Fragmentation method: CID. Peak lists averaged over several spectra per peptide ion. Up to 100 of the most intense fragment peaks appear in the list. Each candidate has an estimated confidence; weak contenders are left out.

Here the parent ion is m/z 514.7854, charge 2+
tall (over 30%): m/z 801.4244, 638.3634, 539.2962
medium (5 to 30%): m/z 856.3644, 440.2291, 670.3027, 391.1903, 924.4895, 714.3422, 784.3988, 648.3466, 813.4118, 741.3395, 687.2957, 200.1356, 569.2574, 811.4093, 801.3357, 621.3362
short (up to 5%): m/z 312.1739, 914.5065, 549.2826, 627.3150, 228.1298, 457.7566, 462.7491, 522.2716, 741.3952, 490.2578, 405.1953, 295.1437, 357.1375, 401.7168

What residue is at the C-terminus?
Arginine (R)

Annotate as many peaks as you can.
mz,ion
312.1739,y2
440.2291,y3
539.2962,y4
638.3634,y5
801.4244,y6
914.5065,y7
457.7566,y7++
228.1298,b2
391.1903,b3
490.2578,b4
295.1437,y2-NH3
522.2716,y4-NH3
621.3362,y5-NH3
784.3988,y6-NH3
200.1356,a2

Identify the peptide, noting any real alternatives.
1. NLYVVQHR: almost certain, 99%

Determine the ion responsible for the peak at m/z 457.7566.
You are looking at y7++ at m/z 457.7566, which corresponds to the last 7 residues (LYVVQHR), charge 2+.